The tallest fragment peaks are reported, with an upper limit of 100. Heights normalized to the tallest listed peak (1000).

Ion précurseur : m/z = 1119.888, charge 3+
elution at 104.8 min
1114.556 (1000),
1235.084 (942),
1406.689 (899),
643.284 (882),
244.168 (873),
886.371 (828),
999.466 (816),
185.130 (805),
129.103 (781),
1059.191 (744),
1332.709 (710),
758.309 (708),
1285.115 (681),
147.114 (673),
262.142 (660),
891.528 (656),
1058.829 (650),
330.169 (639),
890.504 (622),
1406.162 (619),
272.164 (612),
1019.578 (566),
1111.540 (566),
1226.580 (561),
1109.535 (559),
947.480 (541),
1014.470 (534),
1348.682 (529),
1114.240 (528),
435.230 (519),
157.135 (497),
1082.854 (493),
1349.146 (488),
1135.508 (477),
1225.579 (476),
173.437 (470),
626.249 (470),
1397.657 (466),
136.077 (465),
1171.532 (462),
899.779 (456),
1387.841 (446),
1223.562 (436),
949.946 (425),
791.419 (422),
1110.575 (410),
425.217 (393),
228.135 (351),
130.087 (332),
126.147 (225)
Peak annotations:
y1 +K	147.114
y2 +D	262.142
y4 +W[Dioxidation]Y	643.284
y5 +D	758.309
y6 +Q	886.371
y7 +I	999.466
b2 +LA	185.130
b3 +S	272.164
b4 +Y	435.230
b8	890.504
y1-H2O	129.103
y1-NH3	130.087
y4-NH3	626.249
y8-H2O	1109.535
y9-H2O	1223.562
y20-H2O^2+	1225.579
a2	157.135
a3	244.168
Imm-Y	136.077
Best match: LASYLDKVQALEEANNDLENKIQDW[Dioxidation]YDK
Confidence in the match: uncertain, 40%

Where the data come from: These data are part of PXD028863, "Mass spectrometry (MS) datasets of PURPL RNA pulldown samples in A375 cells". Biological source: Homo sapiens. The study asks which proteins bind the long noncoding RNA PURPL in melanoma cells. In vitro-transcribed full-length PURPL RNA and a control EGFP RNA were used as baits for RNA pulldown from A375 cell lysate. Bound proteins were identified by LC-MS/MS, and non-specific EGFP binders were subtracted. Experimental condition: strain: A375; material: cell lysate; treatment: RNA pulldown bait EGFP RNA (control); extract: RNA pulldown, in-gel trypsin digest. The protein sample was treated with trypsin for digestion. Fragmentation by HCD; spectra measured on Orbitrap Fusion.